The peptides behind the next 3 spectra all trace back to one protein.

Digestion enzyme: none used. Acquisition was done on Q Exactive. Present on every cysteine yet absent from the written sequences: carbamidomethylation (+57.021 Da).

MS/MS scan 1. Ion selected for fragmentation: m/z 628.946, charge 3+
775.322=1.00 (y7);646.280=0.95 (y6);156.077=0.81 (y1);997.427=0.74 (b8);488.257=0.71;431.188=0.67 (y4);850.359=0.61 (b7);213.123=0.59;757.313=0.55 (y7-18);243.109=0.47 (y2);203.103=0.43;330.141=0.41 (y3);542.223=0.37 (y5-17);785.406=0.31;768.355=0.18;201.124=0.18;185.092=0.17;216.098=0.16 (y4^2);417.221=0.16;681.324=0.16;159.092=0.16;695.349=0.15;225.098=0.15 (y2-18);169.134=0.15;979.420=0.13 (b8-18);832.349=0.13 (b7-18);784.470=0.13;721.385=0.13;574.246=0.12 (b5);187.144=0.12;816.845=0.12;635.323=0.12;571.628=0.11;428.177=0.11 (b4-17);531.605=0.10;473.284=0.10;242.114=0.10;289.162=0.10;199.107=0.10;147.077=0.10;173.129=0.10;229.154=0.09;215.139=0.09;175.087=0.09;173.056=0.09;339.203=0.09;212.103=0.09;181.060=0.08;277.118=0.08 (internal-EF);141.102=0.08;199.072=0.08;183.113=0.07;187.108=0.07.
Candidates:
1. DNSKEFEFIESQTSSH 99%

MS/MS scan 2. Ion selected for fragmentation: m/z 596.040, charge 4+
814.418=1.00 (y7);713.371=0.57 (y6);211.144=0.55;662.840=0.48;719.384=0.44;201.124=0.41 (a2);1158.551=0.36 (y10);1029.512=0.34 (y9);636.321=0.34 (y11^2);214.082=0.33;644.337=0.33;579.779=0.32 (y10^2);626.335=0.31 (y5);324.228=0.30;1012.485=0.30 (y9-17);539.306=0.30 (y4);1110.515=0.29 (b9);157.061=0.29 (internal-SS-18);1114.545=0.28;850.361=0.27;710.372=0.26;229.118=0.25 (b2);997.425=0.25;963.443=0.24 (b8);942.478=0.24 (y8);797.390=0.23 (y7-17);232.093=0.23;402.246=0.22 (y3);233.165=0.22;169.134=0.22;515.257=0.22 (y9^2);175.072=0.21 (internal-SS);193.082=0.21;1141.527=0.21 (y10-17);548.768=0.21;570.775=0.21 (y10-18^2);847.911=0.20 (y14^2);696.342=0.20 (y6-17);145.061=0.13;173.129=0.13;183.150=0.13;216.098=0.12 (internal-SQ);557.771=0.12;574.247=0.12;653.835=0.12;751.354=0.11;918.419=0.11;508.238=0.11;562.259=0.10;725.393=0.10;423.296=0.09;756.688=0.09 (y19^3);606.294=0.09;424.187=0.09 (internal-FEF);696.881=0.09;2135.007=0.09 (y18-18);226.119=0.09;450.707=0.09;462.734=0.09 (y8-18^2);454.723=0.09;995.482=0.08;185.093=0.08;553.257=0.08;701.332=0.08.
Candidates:
1. IDNSKEFEFIESQTSSHRIN 99%

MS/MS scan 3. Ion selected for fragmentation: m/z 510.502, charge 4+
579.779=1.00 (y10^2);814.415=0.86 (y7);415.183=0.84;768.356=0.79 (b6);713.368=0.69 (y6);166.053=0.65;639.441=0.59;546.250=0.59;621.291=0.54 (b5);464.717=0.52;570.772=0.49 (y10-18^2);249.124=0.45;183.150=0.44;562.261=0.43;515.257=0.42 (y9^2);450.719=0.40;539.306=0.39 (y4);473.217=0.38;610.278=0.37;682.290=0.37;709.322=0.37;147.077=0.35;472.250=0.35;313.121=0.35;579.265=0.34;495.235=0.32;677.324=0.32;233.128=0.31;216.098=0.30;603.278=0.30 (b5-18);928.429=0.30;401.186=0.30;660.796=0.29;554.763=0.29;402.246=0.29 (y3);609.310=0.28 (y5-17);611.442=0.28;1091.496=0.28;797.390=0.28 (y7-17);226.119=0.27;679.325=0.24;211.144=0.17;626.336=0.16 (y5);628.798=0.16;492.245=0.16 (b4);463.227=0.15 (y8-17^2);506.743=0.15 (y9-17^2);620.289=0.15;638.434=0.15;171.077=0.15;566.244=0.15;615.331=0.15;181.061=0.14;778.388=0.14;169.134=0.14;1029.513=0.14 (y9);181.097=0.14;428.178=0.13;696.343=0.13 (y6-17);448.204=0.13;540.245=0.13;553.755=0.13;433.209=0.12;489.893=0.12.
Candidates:
1. SKEFEFIESQTSSHRIN 99%

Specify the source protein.
C-type lectin domain family 7 member A (Clec7a, Q6QLQ4, Mus musculus).

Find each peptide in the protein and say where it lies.
IDNSKEFEFIESQTSSHRIN (157-176), DNSKEFEFIESQTSSH (158-173), SKEFEFIESQTSSHRIN (160-176).

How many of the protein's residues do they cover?
20 of 244 residues; coverage 8%.